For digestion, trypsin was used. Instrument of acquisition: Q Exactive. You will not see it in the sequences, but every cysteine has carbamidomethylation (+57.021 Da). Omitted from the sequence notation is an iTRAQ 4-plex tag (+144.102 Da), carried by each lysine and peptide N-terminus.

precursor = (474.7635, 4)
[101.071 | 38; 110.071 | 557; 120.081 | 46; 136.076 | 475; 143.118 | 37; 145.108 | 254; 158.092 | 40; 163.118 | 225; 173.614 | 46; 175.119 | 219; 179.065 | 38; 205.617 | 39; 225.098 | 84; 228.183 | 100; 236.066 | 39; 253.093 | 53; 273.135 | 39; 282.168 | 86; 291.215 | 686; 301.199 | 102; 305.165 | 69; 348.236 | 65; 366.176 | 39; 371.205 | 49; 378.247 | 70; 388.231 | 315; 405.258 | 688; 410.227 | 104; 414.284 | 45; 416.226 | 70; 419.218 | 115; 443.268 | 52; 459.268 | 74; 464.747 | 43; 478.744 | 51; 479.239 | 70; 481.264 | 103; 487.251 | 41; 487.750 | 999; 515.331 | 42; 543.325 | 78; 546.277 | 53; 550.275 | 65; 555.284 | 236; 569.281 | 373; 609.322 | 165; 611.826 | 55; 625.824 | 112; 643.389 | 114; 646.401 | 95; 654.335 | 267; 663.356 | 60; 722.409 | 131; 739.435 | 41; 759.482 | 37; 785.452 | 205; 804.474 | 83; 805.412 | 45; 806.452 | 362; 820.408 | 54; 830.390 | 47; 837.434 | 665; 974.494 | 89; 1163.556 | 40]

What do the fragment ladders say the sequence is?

The precursor at m/z 474.7635, charge 4+, has a neutral mass of 1895.025 Da.

In the y series, reading runs from the C-terminus and begins at water plus a proton (19.018):
y1 291.215: +272.197 = K(+144.10)
y2 405.258: +114.043 = N
y 646.401: +241.143 = possibly L/I + Q (order not shown)
y 759.482: +113.081 = L/I
What remains between the final y ion and the whole peptide (MH+)? 1136.55 = a gap that this step does not resolve

The b-ion series, read from the N-terminus, with a start of 1.007 (one proton):
b1 282.168: +281.161 = H with the terminal +144.10
b2 410.227: +128.059 = Q
b3 481.264: +71.037 = A
b4 609.322: +128.058 = Q
b5 722.409: +113.087 = L/I
b6 837.434: +115.025 = D
b7 974.494: +137.060 = H

Given the precursor mass, the b ion at 974.494 and the y ion at 759.482 break bonds that are 163.06 apart: Y

These singly charged ions give only part of the sequence: HQAQLDHYL[241.143]NK. Read L as L or I.

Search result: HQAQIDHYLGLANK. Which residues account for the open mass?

241.143 = GLA (calculated 241.143)
Total: 1895.026 Da calculated, 1895.025 Da from the precursor.

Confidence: 0.99
Fragment matches:
b7++: 487.750
y2+: 405.258
y1+: 291.215
b6+: 837.434
imm(H): 110.071
imm(Y): 136.076
b8++: 569.281
y2-NH3+: 388.231
b10++: 654.335
tag ion: 145.108
b4+: 609.322
b5+: 722.409
b6++: 419.218
b9++: 625.824
b2+: 410.227
b3+: 481.264
y5+: 646.401
b7+: 974.494
b1+: 282.168
int(DH-CO): 225.098
y3-NH3+: 459.268
b7-NH3++: 479.239
b4++: 305.165
b6-NH3+: 820.408
int(DH): 253.093
b7-H2O++: 478.744
b2++: 205.617
int(IDH): 366.176
imm(Q): 101.071
y6+: 759.482